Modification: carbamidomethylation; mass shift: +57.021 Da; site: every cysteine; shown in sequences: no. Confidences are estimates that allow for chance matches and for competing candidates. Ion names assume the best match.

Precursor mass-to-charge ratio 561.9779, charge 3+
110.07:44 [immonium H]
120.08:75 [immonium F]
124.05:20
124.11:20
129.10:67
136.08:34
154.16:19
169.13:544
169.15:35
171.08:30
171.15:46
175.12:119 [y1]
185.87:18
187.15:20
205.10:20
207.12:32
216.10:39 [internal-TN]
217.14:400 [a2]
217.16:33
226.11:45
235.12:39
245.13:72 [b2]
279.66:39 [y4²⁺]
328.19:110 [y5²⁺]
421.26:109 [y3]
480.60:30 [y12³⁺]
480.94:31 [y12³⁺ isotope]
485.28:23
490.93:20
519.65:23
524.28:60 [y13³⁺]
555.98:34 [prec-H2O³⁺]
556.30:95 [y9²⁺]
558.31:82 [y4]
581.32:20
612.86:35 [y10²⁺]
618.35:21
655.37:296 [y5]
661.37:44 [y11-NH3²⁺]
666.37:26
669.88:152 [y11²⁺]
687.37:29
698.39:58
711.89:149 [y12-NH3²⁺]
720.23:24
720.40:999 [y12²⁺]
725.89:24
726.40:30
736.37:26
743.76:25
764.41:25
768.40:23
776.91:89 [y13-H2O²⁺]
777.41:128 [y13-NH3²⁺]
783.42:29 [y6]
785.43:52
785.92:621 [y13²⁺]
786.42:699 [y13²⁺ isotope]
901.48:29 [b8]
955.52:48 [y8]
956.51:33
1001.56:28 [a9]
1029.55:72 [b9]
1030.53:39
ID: LMTNLRATQPHFVR
Match probability: 0.99
Mods: none
Explained intensity: 75%
Bonds covered: 11 of 13
Observed mass: 1682.912 Da

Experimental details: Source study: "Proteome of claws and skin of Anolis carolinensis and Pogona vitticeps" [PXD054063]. Organisms in this study: Anolis carolinensis and Pogona vitticeps. Tissue lysed in urea/thiourea/CHAPSO/DTT at 70 °C, homogenized, reduced, alkylated, SP3 bead cleanup, trypsin/LysC digestion, SPE; nano-LC Ultimate 3000 with Orbitrap Exploris 480 and FAIMS. Experimental condition: material: back skin. The enzyme used for digestion was trypsin. The instrument in this experiment was Orbitrap Exploris 480; ions were fragmented by HCD.